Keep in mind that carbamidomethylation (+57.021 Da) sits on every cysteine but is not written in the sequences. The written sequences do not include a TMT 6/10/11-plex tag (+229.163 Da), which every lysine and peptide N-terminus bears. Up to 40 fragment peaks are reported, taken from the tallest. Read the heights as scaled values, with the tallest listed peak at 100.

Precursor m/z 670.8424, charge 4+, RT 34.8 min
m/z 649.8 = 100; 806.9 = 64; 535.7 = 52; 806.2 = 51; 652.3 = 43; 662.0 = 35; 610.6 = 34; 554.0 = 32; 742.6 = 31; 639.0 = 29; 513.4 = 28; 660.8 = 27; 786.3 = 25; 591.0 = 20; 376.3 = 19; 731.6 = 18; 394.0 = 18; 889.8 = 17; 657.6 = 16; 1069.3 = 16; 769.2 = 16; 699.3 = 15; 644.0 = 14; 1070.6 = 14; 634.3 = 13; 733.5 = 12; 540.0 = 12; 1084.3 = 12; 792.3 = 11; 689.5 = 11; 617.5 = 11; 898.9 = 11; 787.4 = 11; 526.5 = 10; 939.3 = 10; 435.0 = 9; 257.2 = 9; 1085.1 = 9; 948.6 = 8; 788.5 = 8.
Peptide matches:
* RAGSSGNSCITYQPSVSGEHK (0.99)
Calculated monoisotopic mass: 2679.3441 Da
Precursor mass error: -1.3 ppm
Explained intensity: 45%
Protein: Phosphatidylinositol 4-phosphate 5-kinase type-1 alpha (PIP5K1A, Q99755)
Residues: 472-492
Peak assignments: 376.3 y1; 513.4 y2; 257.2 y2^2; 699.3 y4; 786.3 y5; 535.7 y8^2; 731.6 y11^2; 554.0 b9^2; 610.6 b10^2; 660.8 b11^2; 742.6 b12^2; 806.2 b13^2; 898.9 b15^2; 733.5 b12-18^2; 769.2 b20^3 or y5-17; 1084.3 y18^2 or b19^2; 787.4 y5 iso1

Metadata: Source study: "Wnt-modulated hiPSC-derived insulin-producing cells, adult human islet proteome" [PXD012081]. Species: Homo sapiens. Sample details: run type: fraction series; material: hiPSC-derived pancreatic endocrine cells and adult pancreatic islets (mixed in TMT pool); extract: basic pH reversed-phase peptide fraction. The digesting enzyme was trypsin. MS/MS on Orbitrap Fusion, fragmentation by CID. Fragment m/z values are accurate only to about 0.5.